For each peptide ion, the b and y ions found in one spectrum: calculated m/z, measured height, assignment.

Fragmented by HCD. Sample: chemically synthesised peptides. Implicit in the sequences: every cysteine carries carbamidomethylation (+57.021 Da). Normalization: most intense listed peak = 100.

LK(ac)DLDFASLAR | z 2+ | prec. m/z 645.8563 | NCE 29
175.1190 : 3.0 = y1
246.1561 : 3.0 = y2
284.1969 : 35.0 = b2
359.2401 : 3.0 = y3
399.2238 : 24.0 = b3
446.2722 : 7.0 = y4
512.3079 : 3.0 = b4
517.3093 : 11.0 = y5
589.3142 : 13.0 = y10 2+
627.3348 : 3.0 = b5
664.3777 : 20.0 = y6
779.4046 : 26.0 = y7
892.4887 : 21.0 = y8
1007.5156 : 100.0 = y9
1177.6212 : 6.0 = y10

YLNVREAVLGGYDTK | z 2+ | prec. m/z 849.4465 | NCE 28
147.1128 : 25.0 = y1
248.1605 : 100.0 = y2
277.1547 : 7.0 = b2
363.1874 : 18.0 = y3
391.1976 : 6.0 = b3
526.2507 : 6.0 = y4
583.2722 : 9.0 = y5
640.2937 : 35.0 = y6
646.3671 : 2.0 = b5
654.3513 : 2.0 = y12 2+
711.3728 : 11.0 = y13 2+
753.3777 : 23.0 = y7
767.9149 : 7.0 = y14 2+
776.3937 : 7.0 = b14 2+
846.4468 : 9.0 = b7
852.4462 : 3.0 = y8
945.5153 : 34.0 = b8
1052.5259 : 3.0 = y10
1058.5994 : 35.0 = b9
1115.6207 : 12.0 = b10
1172.6422 : 12.0 = b11
1307.6954 : 8.0 = y12
1335.7056 : 15.0 = b12
1421.7383 : 3.0 = y13
1450.7325 : 76.0 = b13
1551.7802 : 11.0 = b14

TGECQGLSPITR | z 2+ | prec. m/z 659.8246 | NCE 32
159.0764 : 18.0 = b2
175.1190 : 15.0 = y1
276.1666 : 10.0 = y2
288.1190 : 20.0 = b3
389.2507 : 3.0 = y3
448.1497 : 10.0 = b4
486.3035 : 46.0 = y4
516.2687 : 8.0 = y9 2+
573.3355 : 63.0 = y5
576.2083 : 4.0 = b5
633.2297 : 2.0 = b6
686.4196 : 20.0 = y6
743.4410 : 100.0 = y7
746.3138 : 1.0 = b7
871.4996 : 44.0 = y8
1031.5303 : 26.0 = y9
1160.5729 : 3.0 = y10
1217.5942 : 2.0 = y11

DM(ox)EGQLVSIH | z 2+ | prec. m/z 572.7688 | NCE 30
156.0768 : 98.0 = y1
263.0696 : 87.0 = b2
269.1608 : 24.0 = y2
356.1928 : 100.0 = y3
392.1122 : 27.0 = b3
449.1337 : 8.0 = b4
455.2613 : 54.0 = y4
515.2553 : 8.0 = y9 2+
568.3453 : 46.0 = y5
577.1923 : 14.0 = b5
690.2763 : 14.0 = b6
696.4039 : 16.0 = y6
753.4254 : 69.0 = y7
882.4680 : 71.0 = y8

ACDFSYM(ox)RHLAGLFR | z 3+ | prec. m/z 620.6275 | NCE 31
175.1190 : 26.6 = y1
232.0750 : 34.2 = b2
347.1020 : 30.4 = b3
485.2907 : 10.1 = y8 2+
492.2929 : 13.9 = y4
558.8084 : 2.5 = y9 2+
563.3300 : 43.0 = y5
592.7343 : 3.8 = b9 2+
640.3400 : 12.7 = y10 2+
649.2762 : 3.8 = b10 2+
676.4141 : 15.2 = y6
683.8561 : 50.6 = y11 2+
757.3903 : 49.4 = y12 2+
813.4730 : 5.1 = y7
814.9037 : 100.0 = y13 2+
894.9191 : 13.9 = y14 2+

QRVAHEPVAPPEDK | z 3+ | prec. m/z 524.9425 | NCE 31
147.1128 : 9.0 = y1
262.1397 : 22.0 = y2
285.1670 : 2.0 = b2
293.1476 : 5.0 = y5 2+
296.6693 : 58.0 = b5 2+
361.1906 : 77.0 = b6 2+
384.2354 : 2.0 = b3
409.7170 : 35.0 = b7 2+
426.7267 : 52.0 = y8 2+
455.2725 : 16.0 = b4
459.2512 : 22.0 = b8 2+
488.2351 : 15.0 = y4
494.7698 : 21.0 = b9 2+
543.2961 : 4.0 = b10 2+
585.2878 : 100.0 = y5
592.3314 : 50.0 = b5
656.3250 : 70.0 = y6
713.8573 : 2.0 = b13 2+
721.3740 : 78.0 = b6
755.3934 : 14.0 = y7
852.4462 : 55.0 = y8
917.4952 : 4.0 = b8
981.4888 : 2.0 = y9
988.5323 : 13.0 = b9

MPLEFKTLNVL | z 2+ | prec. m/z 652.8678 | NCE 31
132.1019 : 16.0 = y1
229.1005 : 26.0 = b2
231.1703 : 31.0 = y2
342.1846 : 51.0 = b3
345.2133 : 5.0 = y3
471.2272 : 34.0 = b4
480.7648 : 5.0 = b8 2+
537.7863 : 12.0 = b9 2+
587.3475 : 100.0 = y10 2+
618.2956 : 17.0 = b5
687.4399 : 14.0 = y6
746.3906 : 7.0 = b6
834.5084 : 32.0 = y7
847.4382 : 9.0 = b7
960.5223 : 14.0 = b8
963.5510 : 37.0 = y8
1074.5652 : 24.0 = b9
1076.6350 : 27.0 = y9
1173.6877 : 25.0 = y10

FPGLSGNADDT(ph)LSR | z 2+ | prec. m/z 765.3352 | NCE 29
175.1190 : 14.0 = y1
245.1284 : 19.0 = b2
262.1510 : 16.0 = y2
302.1499 : 37.0 = b3
375.2350 : 18.0 = y3
415.2340 : 24.0 = b4
502.2660 : 12.0 = b5
556.2491 : 6.0 = y4
559.2875 : 6.0 = b6
671.2760 : 9.0 = y5
673.3304 : 9.0 = b7
691.8010 : 100.0 = y13 2+
786.3029 : 10.0 = y6
857.3400 : 12.0 = y7
859.3945 : 10.0 = b9
971.3830 : 4.0 = y8
974.4214 : 12.0 = b10
1028.4044 : 25.0 = y9
1115.4365 : 56.0 = y10
1228.5205 : 6.0 = y11
1285.5420 : 28.0 = y12

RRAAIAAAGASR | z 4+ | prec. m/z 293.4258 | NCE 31
157.1084 : 4.0 = b2 2+
167.0977 : 3.0 = y3 2+
175.1190 : 34.0 = y1
192.6269 : 5.0 = b3 2+
228.1455 : 15.0 = b4 2+
262.1510 : 50.0 = y2
284.6875 : 27.0 = b5 2+
320.2061 : 100.0 = b6 2+
333.1881 : 25.0 = y3
355.7246 : 68.0 = b7 2+
390.2096 : 75.0 = y4
419.7539 : 4.0 = b9 2+
455.2837 : 5.0 = b4
461.2467 : 16.0 = y5
568.3678 : 13.0 = b5
639.4049 : 20.0 = b6

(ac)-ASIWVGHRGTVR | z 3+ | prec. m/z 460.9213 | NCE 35
175.1190 : 13.0 = y1
201.0870 : 4.0 = b2
294.6824 : 1.0 = y5 2+
314.1711 : 2.0 = b3
363.2119 : 3.0 = y6 2+
391.7226 : 19.0 = y7 2+
432.2565 : 5.0 = y4
441.2568 : 30.0 = y8 2+
534.2965 : 100.0 = y9 2+
590.8385 : 13.0 = y10 2+
634.3546 : 24.0 = y11 2+
782.4380 : 1.0 = y7

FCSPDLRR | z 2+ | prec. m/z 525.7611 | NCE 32
175.1190 : 100.0 = y1
308.1064 : 46.0 = b2
328.6956 : 30.0 = y5 2+
372.2116 : 34.0 = y6 2+
395.1384 : 19.0 = b3
444.3041 : 43.0 = y3
452.2269 : 41.0 = y7 2+
607.2181 : 9.0 = b5
656.3839 : 25.0 = y5
743.4158 : 24.0 = y6
876.4033 : 23.0 = b7
903.4465 : 5.0 = y7

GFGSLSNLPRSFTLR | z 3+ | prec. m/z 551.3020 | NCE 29
175.1190 : 2.0 = y1
205.0972 : 9.0 = b2
262.1186 : 3.0 = b3
349.1506 : 1.0 = b4
438.7561 : 2.0 = y7 2+
552.3196 : 4.0 = y9 2+
595.8356 : 22.0 = y10 2+
652.3777 : 16.0 = y11 2+
695.8937 : 16.0 = y12 2+
724.4044 : 100.0 = y13 2+